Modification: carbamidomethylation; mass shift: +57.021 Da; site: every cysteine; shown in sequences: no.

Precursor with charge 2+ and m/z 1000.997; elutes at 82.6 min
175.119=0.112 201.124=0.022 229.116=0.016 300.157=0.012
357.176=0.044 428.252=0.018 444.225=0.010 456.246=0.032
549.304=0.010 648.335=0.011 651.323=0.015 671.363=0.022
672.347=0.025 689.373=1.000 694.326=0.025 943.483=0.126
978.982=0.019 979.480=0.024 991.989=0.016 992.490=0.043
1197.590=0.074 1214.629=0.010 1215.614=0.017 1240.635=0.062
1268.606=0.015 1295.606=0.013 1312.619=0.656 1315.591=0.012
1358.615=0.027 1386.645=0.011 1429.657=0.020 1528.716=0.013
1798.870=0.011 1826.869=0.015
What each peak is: no ion series assigned
Ranking: no reliable match
Precursor neutral mass: 1999.979 Da

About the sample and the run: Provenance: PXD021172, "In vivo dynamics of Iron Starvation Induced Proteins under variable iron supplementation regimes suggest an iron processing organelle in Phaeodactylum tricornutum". Organism: Phaeodactylum tricornutum. The sample: material: cells. For digestion, trypsin was used. Spectra were acquired on Q Exactive Plus.